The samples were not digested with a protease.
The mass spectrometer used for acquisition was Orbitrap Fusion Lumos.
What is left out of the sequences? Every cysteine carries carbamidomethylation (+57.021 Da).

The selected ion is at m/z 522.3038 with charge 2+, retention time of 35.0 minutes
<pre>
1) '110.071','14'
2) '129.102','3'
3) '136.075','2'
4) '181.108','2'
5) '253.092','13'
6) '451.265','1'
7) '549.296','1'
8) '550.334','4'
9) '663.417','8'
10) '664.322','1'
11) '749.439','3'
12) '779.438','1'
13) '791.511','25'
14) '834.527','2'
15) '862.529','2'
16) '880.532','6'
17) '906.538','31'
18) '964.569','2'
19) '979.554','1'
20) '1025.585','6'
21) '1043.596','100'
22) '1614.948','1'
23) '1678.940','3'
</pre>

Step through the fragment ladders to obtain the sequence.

Converting the precursor at m/z 522.3038 (2+) to neutral mass gives 1042.593 Da.

y series (read from the C-terminus; start 19.018, water plus a proton):
y ion 451.265: +432.247 = unidentified residues
y ion 550.334: +99.069 = V
y ion 663.417: +113.083 = L/I
y ion 791.511: +128.094 = K
y ion 906.538: +115.027 = D
From the final y ion to the whole peptide (MH+): 137.06 = H

Here is the b series, read from the N-terminus and starting from a proton (1.007):
b2 253.092: +252.085 = possibly D + H (order not shown)
b ion 749.439: +496.347 = unidentified residues
b ion 862.529: +113.090 = L/I
Taking water and the last b ion from MH+ leaves 163.06 = Y

The complement of y 451.265 lies 156.10 from b 749.439: R

The sequence assigned to this spectrum is HDKLVRLY, and its computed mass is 1042.592 Da. Telling L from I takes more than these masses.

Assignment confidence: 0.99
Labelled peaks: 110.071 -> immonium H | 136.075 -> immonium Y | 253.092 -> b_2 | 451.265 -> y_3 | 550.334 -> y_4 | 663.417 -> y_5 | 749.439 -> b_6 | 791.511 -> y_6 | 834.527 -> a_7 | 862.529 -> b_7 | 906.538 -> y_7 | 1043.596 -> parent